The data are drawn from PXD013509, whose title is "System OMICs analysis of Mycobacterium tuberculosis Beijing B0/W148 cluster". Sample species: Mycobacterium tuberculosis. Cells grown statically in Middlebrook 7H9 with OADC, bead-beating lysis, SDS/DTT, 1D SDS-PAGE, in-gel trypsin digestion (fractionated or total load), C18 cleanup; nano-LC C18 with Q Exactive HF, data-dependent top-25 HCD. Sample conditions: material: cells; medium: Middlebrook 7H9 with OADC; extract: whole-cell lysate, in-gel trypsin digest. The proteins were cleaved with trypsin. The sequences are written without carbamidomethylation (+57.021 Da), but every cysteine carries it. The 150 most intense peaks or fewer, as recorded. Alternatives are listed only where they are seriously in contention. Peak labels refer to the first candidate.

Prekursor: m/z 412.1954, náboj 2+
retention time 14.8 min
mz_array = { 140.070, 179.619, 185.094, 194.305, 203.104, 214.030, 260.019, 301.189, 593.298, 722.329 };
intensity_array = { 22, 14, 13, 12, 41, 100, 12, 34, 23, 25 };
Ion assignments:
mz,ion
203.10,a2
301.19,y3
722.33,y6
593.30,y5
ID: TEYEGPK (0.99)
Error: +0.4 ppm | Cleavages seen: 3 of 6 | Protein match: Bacterioferritin BfrB (bfrB, P9WNE5) | Protein positions: 2-8 | Species: Mycobacterium tuberculosis